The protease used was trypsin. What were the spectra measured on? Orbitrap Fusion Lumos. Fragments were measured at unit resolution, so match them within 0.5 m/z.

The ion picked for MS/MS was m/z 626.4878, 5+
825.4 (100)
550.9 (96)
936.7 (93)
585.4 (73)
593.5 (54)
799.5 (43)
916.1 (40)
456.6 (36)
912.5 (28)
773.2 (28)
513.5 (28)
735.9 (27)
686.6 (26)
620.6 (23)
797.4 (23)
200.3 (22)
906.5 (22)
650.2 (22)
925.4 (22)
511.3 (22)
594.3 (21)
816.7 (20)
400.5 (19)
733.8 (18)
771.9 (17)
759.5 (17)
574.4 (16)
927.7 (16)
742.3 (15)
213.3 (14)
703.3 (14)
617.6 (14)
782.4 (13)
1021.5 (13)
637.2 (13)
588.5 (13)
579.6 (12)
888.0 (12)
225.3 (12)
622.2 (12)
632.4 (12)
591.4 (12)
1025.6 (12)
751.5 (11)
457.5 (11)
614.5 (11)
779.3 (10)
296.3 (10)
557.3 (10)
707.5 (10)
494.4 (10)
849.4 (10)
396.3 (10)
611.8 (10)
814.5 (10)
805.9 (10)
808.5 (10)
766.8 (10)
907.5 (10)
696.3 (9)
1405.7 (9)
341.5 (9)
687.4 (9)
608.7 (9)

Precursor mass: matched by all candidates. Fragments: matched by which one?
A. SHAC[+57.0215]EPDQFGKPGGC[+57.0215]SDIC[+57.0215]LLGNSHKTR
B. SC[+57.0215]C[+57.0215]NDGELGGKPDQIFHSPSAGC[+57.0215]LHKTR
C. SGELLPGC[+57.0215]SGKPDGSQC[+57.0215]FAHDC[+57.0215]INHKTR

A. Matching b and y ions: 23 for A, 10 for B and 8 for C.

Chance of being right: 99%
Labelled peaks: 225.3: b2 | 296.3: b3 | 400.5: y7^2 | 456.6: y8^2 | 513.5: y9^2 | 557.3: a5 | 585.4: b5 | 593.5: y10^2 | 650.2: y11^2 | 686.6: y19^3 | 707.5: y12^2 | 779.3: b7-H2O | 782.4: y7-NH3 | 797.4: b7 | 799.5: y7 | 805.9: b15-H2O^2 | 816.7: y22^3 | 888.0: y16^2 | 912.5: y8 | 916.1: b17^2 | 925.4: b8 | 927.7: y17-H2O^2 | 936.7: y17^2 | 1025.6: y9